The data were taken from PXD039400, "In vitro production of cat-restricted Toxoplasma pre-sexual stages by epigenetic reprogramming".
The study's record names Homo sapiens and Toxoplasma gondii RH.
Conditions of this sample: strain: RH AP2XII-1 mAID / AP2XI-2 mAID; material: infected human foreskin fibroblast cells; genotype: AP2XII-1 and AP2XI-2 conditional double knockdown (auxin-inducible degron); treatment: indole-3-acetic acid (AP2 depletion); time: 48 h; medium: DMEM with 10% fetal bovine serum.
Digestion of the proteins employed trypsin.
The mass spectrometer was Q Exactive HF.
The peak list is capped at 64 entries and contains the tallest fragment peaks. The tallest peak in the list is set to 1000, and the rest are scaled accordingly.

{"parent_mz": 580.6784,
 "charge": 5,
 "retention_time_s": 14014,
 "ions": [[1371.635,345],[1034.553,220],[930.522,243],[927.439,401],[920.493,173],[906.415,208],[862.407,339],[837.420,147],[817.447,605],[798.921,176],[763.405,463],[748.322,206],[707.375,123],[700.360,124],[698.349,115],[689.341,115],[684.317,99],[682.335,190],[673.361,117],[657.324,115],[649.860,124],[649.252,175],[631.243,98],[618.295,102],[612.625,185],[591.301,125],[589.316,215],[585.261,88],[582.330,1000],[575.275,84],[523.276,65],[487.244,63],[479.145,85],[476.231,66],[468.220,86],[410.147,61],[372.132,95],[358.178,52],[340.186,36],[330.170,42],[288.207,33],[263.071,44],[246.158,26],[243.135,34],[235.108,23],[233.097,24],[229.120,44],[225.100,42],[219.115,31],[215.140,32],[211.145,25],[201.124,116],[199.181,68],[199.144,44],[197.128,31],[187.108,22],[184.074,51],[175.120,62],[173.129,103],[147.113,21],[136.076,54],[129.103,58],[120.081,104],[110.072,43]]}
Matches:
1. DM(ox)TDLGVVSLEMETHQIFHLM(ox)HQR	0.90
Modified residues: oxidation on M2 and oxidation on M21 | Theoretical neutral mass: 2898.3463 Da | Precursor mass error: +3.2 ppm | Explained intensity: 22% | Cleavages seen: 9 of 23 | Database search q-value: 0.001 | Species: Toxoplasma gondii | Measured neutral mass: 2898.356 Da | Order not shown by the fragments: D1-M2, T3-D4, L5-G6, V8-L10, M12-F18, L20-Q23
Assigned peaks: 175.120 y1 +R, 700.360 y5, 837.420 y6 +H, 862.407 y13 2+, 575.275 y13 3+, 618.295 y14 3+ +E, 263.071 b2 +DM(ox), 479.145 b4 +TD, 649.252 b6 +LG, 748.322 b7 +V, 523.276 y4-CH4SO, 920.493 y7-CH4SO, 631.243 b6-H2O, 110.072 imm H, 120.081 imm F